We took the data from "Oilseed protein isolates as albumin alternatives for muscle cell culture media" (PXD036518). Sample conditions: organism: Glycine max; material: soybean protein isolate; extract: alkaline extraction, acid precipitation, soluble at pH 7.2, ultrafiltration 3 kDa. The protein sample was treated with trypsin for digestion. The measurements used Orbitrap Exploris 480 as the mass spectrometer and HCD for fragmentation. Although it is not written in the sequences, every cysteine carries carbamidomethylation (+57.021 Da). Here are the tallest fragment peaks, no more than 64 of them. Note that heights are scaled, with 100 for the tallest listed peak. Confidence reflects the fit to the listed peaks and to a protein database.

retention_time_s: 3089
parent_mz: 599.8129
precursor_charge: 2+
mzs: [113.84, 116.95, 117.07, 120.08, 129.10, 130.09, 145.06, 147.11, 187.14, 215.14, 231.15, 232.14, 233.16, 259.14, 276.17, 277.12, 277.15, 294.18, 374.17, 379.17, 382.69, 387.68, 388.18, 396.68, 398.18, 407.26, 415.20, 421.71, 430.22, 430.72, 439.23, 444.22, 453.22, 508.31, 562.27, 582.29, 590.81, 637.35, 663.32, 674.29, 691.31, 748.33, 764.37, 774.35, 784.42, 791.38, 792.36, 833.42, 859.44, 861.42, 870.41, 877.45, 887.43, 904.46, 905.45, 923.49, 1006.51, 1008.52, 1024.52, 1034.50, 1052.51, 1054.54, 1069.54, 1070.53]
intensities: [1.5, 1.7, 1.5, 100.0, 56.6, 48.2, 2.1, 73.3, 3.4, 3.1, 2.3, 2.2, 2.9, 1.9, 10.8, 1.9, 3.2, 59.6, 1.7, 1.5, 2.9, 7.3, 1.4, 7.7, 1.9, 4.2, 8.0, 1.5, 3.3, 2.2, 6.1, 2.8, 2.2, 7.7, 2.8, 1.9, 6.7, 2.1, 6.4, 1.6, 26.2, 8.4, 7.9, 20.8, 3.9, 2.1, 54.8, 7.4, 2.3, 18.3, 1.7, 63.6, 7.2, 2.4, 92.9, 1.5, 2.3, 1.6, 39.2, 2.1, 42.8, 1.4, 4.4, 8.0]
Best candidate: GSNRFETLFK (0.99)
Modified residues: none
Molecular formula: C54H83N15O16
Matched intensity: 89%
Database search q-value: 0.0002
Measured neutral mass: 1197.611 Da
Specificity: one end was not made by the enzyme
Assignments: a2 117.07; imm. F 120.08; y1-18 129.10; y1-17 130.09; b2 145.06; y1 147.11; int TL-28 187.14; int TL 215.14; y2-18 276.17; int FE 277.12; y2-17 277.15; y2 294.18; b7-18^2+ 387.68; b7^2+ 396.68; b4-17 398.18; y3 407.26; b4 415.20; b8-18^2+ 444.22; b8^2+ 453.22; y4 508.31; b5 562.27; precursor-18^2+ 590.81; y5 637.35; a6 663.32; b6-17 674.29; b6 691.31; a7 764.37; b7-18 774.35; y6 784.42; b7 792.36; a8 877.45; b8-18 887.43; b8 905.45; y7-17 923.49; a9 1024.52; b9-18 1034.50; b9 1052.51